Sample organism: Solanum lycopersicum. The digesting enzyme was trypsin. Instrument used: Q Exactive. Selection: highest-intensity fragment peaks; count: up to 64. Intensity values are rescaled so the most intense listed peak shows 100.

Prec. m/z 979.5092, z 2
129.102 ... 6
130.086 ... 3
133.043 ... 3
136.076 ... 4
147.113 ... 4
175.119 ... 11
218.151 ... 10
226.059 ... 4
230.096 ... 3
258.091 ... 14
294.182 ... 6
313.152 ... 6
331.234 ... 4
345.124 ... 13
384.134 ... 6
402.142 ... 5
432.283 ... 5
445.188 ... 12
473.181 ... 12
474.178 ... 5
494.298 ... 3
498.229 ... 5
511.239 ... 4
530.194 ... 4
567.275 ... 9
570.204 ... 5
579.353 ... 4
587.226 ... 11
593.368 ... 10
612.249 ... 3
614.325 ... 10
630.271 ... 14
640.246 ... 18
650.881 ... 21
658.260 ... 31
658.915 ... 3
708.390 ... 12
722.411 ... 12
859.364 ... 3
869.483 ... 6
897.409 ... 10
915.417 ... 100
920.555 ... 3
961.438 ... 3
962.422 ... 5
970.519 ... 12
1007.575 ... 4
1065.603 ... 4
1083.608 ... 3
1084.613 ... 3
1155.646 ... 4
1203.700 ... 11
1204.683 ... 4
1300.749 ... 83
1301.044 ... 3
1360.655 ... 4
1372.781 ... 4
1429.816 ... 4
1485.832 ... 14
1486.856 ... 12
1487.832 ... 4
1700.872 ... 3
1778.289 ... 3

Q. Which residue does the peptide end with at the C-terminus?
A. Lysine, symbol K.

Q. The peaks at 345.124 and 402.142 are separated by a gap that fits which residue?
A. Here the gap is 57.018, a match for glycine (G) with its residue mass of 57.021.

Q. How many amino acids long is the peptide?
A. 20 residues long.

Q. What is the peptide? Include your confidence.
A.
  C[Carbamidomethyl]PSGAGGAPPVSLVEFTIAK: near certain

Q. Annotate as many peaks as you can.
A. 129.102 (y1-H2O) | 130.086 (y1-NH3) | 133.043 (a1) | 147.113 (y1) | 218.151 (y2) | 230.096 (a2) | 258.091 (b2) | 294.182 (int. PPV) | 313.152 (int. PSGA) | 331.234 (y3) | 345.124 (b3) | 384.134 (b4-H2O) | 402.142 (b4) | 432.283 (y4) | 445.188 (a5) | 473.181 (b5) | 494.298 (int. PPVSL) | 579.353 (y5) | 587.226 (b7) | 593.368 (int. PPVSLV) | 630.271 (a8) | 640.246 (b8-H2O) | 650.881 (y12^2+) | 658.260 (b8) | 708.390 (y6) | 920.555 (y8) | 1007.575 (y9) | 1203.700 (y11) | 1300.749 (y12) | 1485.832 (y15)

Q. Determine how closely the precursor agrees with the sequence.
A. Calculated m/z: 979.5062; error: +3.0 ppm.

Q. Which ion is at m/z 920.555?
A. The ion at m/z 920.555 is y8, corresponding to the last 8 residues (LVEFTIAK), charge 1+.

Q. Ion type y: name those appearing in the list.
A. y1, y2, y3, y4, y5, y6, y8, y9, y11, y12 and y15.